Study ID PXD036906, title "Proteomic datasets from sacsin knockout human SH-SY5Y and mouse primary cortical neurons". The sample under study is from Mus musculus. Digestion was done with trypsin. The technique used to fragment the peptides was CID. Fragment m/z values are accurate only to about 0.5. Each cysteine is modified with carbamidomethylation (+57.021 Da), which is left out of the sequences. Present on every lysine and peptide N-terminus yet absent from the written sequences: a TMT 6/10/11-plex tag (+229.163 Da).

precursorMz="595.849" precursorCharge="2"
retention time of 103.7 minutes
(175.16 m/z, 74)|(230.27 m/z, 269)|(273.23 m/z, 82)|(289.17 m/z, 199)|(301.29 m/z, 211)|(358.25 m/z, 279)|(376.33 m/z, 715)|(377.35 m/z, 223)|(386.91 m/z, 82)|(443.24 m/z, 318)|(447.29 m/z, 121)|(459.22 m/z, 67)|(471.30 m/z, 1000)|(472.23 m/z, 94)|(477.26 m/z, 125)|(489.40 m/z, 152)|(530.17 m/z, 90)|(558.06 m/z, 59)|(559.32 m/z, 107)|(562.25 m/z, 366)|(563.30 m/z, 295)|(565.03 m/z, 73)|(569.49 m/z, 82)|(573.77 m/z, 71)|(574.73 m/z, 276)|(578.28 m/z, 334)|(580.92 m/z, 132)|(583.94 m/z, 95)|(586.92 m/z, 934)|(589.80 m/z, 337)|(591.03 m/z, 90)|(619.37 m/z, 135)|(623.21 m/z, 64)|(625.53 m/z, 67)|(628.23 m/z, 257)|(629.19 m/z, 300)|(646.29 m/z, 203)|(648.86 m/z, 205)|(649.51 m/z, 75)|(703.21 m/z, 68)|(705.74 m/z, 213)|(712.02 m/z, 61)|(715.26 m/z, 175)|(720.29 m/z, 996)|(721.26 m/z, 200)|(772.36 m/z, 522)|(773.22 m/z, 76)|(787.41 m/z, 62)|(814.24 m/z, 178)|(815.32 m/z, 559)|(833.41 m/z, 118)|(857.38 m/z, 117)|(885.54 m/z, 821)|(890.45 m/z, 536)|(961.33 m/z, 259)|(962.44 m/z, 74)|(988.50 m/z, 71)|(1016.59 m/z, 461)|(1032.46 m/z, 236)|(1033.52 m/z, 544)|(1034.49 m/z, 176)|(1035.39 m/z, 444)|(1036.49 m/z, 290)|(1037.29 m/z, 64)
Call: AGLPFGLMR
Estimated probability: 0.99
Also possible: n/a
Modifications: only the fixed ones
Formula: C52[13C]4H92N13[15N]O12S
Bond coverage: 7 of 8
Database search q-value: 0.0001
Protein: Adhesion G protein-coupled receptor L1 (Adgrl1, Q80TR1)
Taxon: Mus musculus
Measured neutral mass: 1189.683 Da
Order taken from the database: F5-G6
Assignments: 175.16 = y1; 273.23 = a1; 289.17 = y2-NH3; 301.29 = b1; 358.25 = b2; 443.24 = a3; 459.22 = y4-NH3; 471.30 = b3; 472.23 = b3 iso1; 586.92 = precursor-H2O^2; 623.21 = y5; 720.29 = y6; 721.26 = y6 iso1; 772.36 = b6; 773.22 = b6 iso1; 833.41 = y7; 885.54 = b7; 890.45 = y8; 988.50 = a8; 1016.59 = b8